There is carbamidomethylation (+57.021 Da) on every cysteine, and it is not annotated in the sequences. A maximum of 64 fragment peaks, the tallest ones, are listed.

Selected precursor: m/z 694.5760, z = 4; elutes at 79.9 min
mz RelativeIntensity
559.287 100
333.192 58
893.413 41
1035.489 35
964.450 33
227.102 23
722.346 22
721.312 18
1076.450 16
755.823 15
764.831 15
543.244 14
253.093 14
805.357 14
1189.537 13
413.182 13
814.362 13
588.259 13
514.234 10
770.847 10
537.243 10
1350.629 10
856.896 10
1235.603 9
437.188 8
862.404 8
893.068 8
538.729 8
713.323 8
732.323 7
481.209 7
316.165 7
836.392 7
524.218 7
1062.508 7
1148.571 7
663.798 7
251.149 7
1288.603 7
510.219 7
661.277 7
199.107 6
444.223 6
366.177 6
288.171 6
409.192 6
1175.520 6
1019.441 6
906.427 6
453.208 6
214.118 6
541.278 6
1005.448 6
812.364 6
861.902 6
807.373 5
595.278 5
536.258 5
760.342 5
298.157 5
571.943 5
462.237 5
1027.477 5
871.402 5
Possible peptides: {"VGGANHSHATQDLHDSIAAGNYPEWK": "99%"}
PTMs: none; Chemical formula: C120H175N37O40; Residues whose order the peaks leave open: V1-G3, A4-H6, S7-H8, A9-D12, W25-K26
What each peak is: {"y4": 559.287, "y2": 333.192, "y7": 893.413, "y9": 1035.489, "y8": 964.450, "PE internal": 227.102, "y5": 722.346, "b16^3": 543.244, "HD internal": 253.093, "b16-H2O^2": 805.357, "PEW internal": 413.182, "b16^2": 814.362, "b12^2": 588.259, "b15^3": 514.234, "b15^2": 770.847, "y12": 1350.629, "y11": 1235.603, "b17-H2O^2 isotope": 862.404, "y2-NH3": 316.165, "y6": 836.392, "y10": 1148.571, "LH internal": 251.149, "b13": 1288.603, "PE-CO internal": 199.107, "y3-H2O": 444.223, "DLH internal": 366.177, "b12": 1175.520, "b18^2": 906.427, "LHDS internal": 453.208, "b3": 214.118, "y4-H2O": 541.278, "b17-H2O^2": 861.902, "b6": 536.258, "b8": 760.342, "y3": 462.237, "b21^2": 1027.477}

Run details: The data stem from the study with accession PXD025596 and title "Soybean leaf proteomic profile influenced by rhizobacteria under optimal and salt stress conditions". In terms of species, the sample is from Glycine max. Recorded for this sample: material: leaf; setting: growth chamber, vermiculite; time: 28 days after planting. The proteins were cleaved with trypsin. MS instrument: Q Exactive HF.